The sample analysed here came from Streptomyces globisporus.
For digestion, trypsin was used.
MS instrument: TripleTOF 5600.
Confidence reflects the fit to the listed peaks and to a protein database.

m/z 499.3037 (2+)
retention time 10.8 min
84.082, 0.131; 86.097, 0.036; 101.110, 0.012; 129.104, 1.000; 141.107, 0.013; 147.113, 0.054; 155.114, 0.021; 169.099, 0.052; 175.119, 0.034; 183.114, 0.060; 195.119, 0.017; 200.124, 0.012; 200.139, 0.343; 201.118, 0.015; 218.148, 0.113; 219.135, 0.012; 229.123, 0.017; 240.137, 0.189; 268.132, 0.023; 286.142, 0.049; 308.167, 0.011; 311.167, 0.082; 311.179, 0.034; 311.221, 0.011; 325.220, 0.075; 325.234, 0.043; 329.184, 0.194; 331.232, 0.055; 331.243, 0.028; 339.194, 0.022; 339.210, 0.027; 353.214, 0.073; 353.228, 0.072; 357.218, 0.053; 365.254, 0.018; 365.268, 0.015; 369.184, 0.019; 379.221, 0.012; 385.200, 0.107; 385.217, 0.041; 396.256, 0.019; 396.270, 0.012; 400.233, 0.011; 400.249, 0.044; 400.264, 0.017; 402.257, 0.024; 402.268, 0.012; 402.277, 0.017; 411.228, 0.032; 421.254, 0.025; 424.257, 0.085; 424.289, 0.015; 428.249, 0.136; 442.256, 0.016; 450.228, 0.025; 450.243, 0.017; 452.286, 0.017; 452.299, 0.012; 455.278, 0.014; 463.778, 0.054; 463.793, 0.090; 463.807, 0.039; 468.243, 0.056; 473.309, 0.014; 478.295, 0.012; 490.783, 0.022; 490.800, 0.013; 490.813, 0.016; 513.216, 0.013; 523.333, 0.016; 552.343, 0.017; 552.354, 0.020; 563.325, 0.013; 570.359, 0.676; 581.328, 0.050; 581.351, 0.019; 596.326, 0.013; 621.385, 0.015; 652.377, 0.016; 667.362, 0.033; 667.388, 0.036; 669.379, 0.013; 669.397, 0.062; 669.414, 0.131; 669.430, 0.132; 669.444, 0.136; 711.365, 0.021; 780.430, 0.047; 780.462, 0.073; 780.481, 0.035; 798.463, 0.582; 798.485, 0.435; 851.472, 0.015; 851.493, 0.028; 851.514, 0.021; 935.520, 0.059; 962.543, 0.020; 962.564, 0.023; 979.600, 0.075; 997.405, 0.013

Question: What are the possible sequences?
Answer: AKEVPAAIAK (prob. 0.99)

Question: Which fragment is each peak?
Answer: immonium K-NH3 (84.082), immonium L/I (86.097), y1 (147.113), b2-NH3 (183.114), b2 (200.139), y2 (218.148), b3-H2O (311.167), b3 (329.184), y3 (331.232), y4 (402.268), b4-NH3 (411.228), int(PAAIA) (424.257), b4 (428.249), y9-NH3++ (455.278), y9++ (463.793), y5 (473.309), precursor-NH3++ (490.800), y6 (570.359), b7 (667.388), y7 (669.430), b8 (780.462), y8 (798.463), b9 (851.493)